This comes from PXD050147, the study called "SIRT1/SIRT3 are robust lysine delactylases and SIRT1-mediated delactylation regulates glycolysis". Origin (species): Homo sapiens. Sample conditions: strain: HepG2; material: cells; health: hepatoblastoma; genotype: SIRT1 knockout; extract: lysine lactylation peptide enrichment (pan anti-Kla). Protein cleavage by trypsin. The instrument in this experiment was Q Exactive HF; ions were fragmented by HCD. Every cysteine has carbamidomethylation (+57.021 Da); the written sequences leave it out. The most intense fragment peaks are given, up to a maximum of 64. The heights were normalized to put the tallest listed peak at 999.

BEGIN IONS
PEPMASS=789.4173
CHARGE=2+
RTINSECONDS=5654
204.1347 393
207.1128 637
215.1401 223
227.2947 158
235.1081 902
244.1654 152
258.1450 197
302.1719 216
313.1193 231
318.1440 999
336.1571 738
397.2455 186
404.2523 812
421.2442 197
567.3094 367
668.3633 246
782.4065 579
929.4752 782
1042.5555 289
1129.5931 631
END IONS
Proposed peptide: YATLSLFNTYK[Lactyl]GK
Match confidence: 0.75
Observed mass: 1576.820 Da
Fragment matches:
y2: 204.1347
a2: 207.1128
int(TL): 215.1401
b2: 235.1081
int(K[Lactyl]G): 258.1450
int(TLS): 302.1719
b3-H2O: 318.1440
b3: 336.1571
y3: 404.2523
y4: 567.3094
y5: 668.3633
y6: 782.4065
y7: 929.4752
y8: 1042.5555
y9: 1129.5931